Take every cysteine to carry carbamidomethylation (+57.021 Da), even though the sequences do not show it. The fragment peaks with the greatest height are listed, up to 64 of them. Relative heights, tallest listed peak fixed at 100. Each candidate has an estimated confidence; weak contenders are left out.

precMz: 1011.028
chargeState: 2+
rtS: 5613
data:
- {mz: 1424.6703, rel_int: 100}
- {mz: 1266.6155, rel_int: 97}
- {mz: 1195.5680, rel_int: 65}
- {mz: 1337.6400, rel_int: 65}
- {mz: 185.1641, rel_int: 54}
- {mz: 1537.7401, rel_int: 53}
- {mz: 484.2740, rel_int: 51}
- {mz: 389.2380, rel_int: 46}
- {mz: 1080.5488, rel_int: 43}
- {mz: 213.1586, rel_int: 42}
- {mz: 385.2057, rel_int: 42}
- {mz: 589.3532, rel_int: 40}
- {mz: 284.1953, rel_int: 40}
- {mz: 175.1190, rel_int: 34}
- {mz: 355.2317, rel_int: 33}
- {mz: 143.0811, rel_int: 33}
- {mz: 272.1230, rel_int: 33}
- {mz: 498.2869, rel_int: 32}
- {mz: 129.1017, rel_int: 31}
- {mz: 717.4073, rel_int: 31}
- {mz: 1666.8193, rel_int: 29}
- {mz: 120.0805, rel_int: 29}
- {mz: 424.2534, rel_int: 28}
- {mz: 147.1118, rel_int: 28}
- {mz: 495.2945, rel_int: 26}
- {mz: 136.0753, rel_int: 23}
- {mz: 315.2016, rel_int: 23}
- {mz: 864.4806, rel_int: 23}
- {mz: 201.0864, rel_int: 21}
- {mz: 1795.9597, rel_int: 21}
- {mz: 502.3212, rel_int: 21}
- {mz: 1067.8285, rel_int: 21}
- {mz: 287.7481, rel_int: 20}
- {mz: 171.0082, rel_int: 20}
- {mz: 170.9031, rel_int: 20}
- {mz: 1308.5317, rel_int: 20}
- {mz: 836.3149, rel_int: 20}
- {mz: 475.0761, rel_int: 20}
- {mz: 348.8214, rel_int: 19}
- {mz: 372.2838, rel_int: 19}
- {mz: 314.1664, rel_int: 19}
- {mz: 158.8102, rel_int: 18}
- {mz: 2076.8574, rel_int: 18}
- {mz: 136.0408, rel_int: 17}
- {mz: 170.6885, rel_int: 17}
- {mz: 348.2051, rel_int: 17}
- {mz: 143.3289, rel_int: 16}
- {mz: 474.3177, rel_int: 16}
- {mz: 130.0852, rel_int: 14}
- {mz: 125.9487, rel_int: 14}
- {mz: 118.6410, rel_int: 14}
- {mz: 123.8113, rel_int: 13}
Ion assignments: 147.11 y(1) | 389.24 y(3) | 502.32 y(4) | 589.35 y(5) | 717.41 y(6) | 864.48 y(7) | 1080.55 y(9) | 1195.57 y(10) | 1266.62 y(11) | 1337.64 y(12) | 1424.67 y(13) | 1666.82 y(15) | 213.16 b(2) | 284.20 b(3) | 355.23 b(4) | 484.27 b(5) | 129.10 y(1)-H2O | 130.09 y(1)-NH3 | 185.16 a(2) | 143.08 int. AA | 201.09 int. AE | 272.12 int. AAE | 314.17 int. AEL | 385.21 int. AAEL | 120.08 imm. F
Match: LVAAELSAADSEFQSILEK
Conf.: firm, 99%
Mods: none | Theoretical neutral mass: 2020.0365 Da | Bond coverage: 15 of 18 | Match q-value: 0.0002 | Stretches of unproven order: L1-V2, S11-E12, L17-E18

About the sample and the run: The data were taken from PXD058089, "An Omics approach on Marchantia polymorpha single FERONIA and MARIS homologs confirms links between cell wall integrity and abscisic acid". Organism: Marchantia polymorpha. The sample: run type: fraction series; material: thallus with rhizoids; pooled conditions: Tak-1, Tak-2, Mpfer-1, Mpmri-1; extract: strong cation exchange fractionation; fraction: SCX fraction 6. Cleaved with trypsin. The instrument was Q Exactive Plus, and the fragmentation method was HCD.